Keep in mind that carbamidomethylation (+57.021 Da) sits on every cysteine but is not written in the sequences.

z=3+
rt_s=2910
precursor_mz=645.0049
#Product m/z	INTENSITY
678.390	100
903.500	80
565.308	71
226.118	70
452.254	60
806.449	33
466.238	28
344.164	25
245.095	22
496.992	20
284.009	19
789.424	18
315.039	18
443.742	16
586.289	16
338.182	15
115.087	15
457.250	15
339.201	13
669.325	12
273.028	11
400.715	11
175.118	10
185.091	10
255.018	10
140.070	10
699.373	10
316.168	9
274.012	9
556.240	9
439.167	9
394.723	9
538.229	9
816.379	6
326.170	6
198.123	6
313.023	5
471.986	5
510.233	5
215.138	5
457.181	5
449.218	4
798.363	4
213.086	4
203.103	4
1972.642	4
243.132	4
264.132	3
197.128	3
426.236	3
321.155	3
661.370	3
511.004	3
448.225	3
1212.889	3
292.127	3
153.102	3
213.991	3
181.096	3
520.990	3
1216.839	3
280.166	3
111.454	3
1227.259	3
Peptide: ETPM[Oxidation]VLELTPQIVQYR, very high
Theoretical neutral mass: 1932.0026 Da
Error: -5.1 ppm
Intensity explained: 74%
Backbone bonds with an ion: 8 of 15
Organism: Homo sapiens
Precursor neutral mass: 1931.993 Da
Stretches of unproven order: E1-E7, L8-T9
Peaks accounted for: 175.118 = y1+ | 197.128 = LT-H2O internal | 198.123 = PQ-CO internal | 203.103 = a2+ | 213.086 = b2-H2O+ | 215.138 = LT internal | 226.118 = PQ internal | 243.132 = LE internal | 245.095 = PM[Oxidation] internal | 264.132 = QY-CO internal | 292.127 = QY internal | 321.155 = y2-NH3+ | 338.182 = y2+ | 339.201 = PQI internal | 344.164 = PM[Oxidation]V internal | 443.742 = y7-NH3++ | 448.225 = y3-H2O+ | 452.254 = y7++ | 457.250 = PM[Oxidation]VL internal | 466.238 = y3+ | 556.240 = b5-H2O+ | 565.308 = y4+ | 586.289 = PM[Oxidation]VLE internal | 661.370 = y5-NH3+ | 669.325 = b6-H2O+ | 678.390 = y5+ | 699.373 = PM[Oxidation]VLEL internal | 789.424 = y6-NH3+ | 798.363 = b7-H2O+ | 806.449 = y6+ | 816.379 = b7+ | 903.500 = y7+

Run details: The sample under study is from Homo sapiens. Protease for the digest: trypsin. Fragmentation: HCD.